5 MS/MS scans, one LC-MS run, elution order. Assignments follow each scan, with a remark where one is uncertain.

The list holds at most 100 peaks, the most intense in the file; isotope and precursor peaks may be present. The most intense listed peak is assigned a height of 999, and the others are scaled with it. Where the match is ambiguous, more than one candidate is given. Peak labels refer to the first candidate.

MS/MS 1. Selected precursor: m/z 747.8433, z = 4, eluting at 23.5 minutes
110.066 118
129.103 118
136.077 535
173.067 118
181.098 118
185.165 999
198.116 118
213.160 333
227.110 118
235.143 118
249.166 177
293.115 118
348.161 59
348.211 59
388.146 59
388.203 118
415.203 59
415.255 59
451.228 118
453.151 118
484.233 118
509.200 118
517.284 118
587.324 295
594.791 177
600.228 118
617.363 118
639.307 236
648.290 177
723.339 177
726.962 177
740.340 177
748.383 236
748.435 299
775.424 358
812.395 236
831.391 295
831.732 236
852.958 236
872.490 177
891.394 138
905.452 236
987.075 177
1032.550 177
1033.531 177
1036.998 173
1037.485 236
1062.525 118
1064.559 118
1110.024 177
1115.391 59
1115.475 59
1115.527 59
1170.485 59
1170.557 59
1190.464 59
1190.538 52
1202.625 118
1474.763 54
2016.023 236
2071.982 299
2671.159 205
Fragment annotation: nothing assigned
Call: none found

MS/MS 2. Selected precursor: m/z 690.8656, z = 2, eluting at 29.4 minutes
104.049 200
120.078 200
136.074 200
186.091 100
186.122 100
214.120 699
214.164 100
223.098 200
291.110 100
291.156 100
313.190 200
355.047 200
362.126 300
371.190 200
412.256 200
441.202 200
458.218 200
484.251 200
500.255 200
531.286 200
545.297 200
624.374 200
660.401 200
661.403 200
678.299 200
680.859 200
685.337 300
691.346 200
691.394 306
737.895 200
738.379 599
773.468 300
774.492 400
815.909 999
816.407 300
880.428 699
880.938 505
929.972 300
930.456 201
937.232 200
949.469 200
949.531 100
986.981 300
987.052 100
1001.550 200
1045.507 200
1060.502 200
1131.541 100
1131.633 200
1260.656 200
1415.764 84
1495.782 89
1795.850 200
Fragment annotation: nothing assigned
Call: not identified

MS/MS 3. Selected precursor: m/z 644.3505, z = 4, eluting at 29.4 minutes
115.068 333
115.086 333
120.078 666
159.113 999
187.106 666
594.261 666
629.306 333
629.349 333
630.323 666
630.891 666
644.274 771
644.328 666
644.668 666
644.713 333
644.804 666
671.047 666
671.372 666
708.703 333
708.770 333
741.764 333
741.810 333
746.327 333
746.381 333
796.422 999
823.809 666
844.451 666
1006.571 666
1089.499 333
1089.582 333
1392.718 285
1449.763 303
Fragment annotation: nothing assigned
Call: unassigned

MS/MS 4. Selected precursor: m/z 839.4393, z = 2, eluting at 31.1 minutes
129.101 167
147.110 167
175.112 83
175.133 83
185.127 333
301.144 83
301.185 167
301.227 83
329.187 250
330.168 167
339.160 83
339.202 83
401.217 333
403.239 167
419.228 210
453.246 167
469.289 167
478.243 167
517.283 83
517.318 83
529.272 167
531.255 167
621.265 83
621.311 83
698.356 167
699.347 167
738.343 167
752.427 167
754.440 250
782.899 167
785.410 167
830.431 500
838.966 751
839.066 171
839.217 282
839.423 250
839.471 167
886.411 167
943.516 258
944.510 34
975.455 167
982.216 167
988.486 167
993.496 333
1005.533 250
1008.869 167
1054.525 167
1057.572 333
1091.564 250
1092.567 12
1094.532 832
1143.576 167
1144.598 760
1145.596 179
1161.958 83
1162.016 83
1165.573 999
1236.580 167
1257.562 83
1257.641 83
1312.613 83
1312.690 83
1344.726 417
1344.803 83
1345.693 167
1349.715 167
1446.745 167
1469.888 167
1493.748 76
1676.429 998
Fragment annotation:
b4+: 329.187
y16++: 782.899
p-H2O++: 830.431
y9+: 993.496
y10+: 1094.532
y11+: 1165.573
y13+: 1349.715
y15-NH3+: 1446.745
Call: ITGGLAATGADLEDVFK
Posterior probability: 0.80

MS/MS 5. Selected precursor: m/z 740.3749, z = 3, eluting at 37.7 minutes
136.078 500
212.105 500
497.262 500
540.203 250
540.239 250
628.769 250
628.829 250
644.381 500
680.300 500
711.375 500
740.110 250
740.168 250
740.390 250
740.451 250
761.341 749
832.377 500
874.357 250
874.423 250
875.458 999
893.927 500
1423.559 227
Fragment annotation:
imm. Y: 136.078
b10-H2O++: 628.829
b5+: 711.375
y7+: 761.341
y8+: 832.377
b6+: 874.423
Call: RFFPYYVSTLIAGLDDEGR
Posterior probability: 0.60

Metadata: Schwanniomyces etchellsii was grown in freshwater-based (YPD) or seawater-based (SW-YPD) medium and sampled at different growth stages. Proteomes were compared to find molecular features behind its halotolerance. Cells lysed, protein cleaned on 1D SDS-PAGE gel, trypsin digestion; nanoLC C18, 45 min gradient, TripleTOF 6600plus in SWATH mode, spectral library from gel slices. Experimental condition: organism: Schwanniomyces etchellsii; strain: CECT 11406; material: yeast cells. Proteolytic enzyme: trypsin. Tandem mass spectra were obtained on TripleTOF 6600+.